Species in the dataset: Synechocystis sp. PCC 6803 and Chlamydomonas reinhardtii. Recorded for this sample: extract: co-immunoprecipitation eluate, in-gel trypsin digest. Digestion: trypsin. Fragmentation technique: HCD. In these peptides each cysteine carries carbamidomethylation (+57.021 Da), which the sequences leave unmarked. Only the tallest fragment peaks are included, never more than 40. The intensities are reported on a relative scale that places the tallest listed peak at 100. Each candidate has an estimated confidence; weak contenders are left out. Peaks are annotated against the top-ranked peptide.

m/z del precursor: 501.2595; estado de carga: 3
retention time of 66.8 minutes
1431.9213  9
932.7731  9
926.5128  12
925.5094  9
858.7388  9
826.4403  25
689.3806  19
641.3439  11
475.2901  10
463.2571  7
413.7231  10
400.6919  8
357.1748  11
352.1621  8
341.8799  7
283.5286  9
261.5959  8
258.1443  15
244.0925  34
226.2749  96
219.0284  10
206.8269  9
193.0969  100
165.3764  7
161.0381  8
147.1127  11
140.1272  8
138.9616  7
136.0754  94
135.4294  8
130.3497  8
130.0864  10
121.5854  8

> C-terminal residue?
The residue is lysine (K).

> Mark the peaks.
[(147.11, "y1"), (475.29, "y4"), (689.38, "y6"), (826.44, "y7"), (413.72, "y7^2"), (925.51, "y8"), (463.26, "y8^2"), (641.34, "y11^2"), (130.09, "y1-NH3"), (258.14, "y2-NH3"), (193.10, "a2"), (244.09, "internal-DQ"), (352.16, "internal-VHD"), (357.17, "internal-DQI"), (136.08, "imm Y")]

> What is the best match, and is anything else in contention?
GYDQIVHDVSLQK (99%)

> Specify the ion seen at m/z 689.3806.
The ion observed at m/z 689.3806 is y6. It represents the last 6 residues (DVSLQK), charge 1+.

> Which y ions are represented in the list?
y1, y4, y6, y7, y8 and y11.

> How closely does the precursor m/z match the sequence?
We calculate m/z 501.2597, so the error is -0.4 ppm.

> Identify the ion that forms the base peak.
m/z 193.0969 = a2; the first 2 residues (GY), charge 1+, minus CO.